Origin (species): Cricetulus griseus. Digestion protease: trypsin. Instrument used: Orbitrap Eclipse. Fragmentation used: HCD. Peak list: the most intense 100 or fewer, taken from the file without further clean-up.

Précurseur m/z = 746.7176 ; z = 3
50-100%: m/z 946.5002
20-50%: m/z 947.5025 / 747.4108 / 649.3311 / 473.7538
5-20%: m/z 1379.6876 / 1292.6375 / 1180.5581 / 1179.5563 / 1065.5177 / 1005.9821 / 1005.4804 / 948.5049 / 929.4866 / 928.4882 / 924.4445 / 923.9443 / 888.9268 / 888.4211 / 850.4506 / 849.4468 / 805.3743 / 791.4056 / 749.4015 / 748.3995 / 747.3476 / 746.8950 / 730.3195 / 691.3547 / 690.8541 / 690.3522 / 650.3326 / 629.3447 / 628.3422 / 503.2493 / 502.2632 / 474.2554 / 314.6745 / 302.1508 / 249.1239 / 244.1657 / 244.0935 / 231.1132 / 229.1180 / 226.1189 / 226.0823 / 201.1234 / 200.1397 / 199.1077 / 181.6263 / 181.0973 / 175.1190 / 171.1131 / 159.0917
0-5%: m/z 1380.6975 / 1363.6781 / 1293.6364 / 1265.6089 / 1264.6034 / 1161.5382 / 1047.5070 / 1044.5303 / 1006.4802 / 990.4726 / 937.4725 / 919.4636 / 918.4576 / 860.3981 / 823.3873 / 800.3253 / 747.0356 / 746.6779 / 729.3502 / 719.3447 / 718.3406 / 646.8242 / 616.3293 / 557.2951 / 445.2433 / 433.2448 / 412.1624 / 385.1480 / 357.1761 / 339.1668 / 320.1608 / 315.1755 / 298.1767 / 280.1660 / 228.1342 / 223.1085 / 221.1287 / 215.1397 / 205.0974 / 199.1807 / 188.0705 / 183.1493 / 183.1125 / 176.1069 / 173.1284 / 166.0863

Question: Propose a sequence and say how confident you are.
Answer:
#1 FTALSSESIENLPTVFGSNPK: 99%

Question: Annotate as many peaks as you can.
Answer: 244.1657 = y2 +PK, 445.2433 = y4 +SN, 502.2632 = y5 +G, 649.3311 = y6 +F, 748.3995 = y7 +V, 849.4468 = y8 +T, 946.5002 = y9 +P, 473.7538 = y9++, 249.1239 = b2 +FT, 320.1608 = b3 +A, 433.2448 = b4 +L, 823.3873 = b8, 1065.5177 = b10 +IE, 1179.5563 = b11 +N, 1292.6375 = b12 +L, 928.4882 = y9-H2O, 231.1132 = b2-H2O, 302.1508 = b3-H2O, 718.3406 = b7-H2O, 805.3743 = b8-H2O, 918.4576 = b9-H2O, 1047.5070 = b10-H2O, 1161.5382 = b11-H2O, 221.1287 = a2, 171.1131 = int. PT-CO, 173.1284 = int. LS-CO, 181.0973 = int. PT-H2O, 183.1125 = int. LS-H2O, 199.1077 = int. PT, 200.1397 = int. NL-CO, 201.1234 = int. LS, 205.0974 = int. FG, 226.0823 = int. EN-H2O, 228.1342 = int. NL, 244.0935 = int. EN, 280.1660 = int. PTV-H2O, 298.1767 = int. PTV, 339.1668 = int. IEN-H2O, 357.1761 = int. IEN, 474.2554 = y9++ isotope, 650.3326 = y6 isotope, 749.4015 = y7 isotope, 850.4506 = y8 isotope, 919.4636 = b9-H2O isotope, 929.4866 = y9-H2O isotope, 947.5025 = y9 isotope, 948.5049 = y9 2nd isotope, 1180.5581 = b11 isotope, 1293.6364 = b12 isotope

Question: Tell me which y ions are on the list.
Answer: y2, y4, y5, y6, y7, y8 and y9.

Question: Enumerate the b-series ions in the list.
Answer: b2, b3, b4, b8, b10, b11 and b12.

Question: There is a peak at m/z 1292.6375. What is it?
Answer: The signal at m/z 1292.6375 corresponds to b12, namely the first 12 residues (FTALSSESIENL), charge 1+.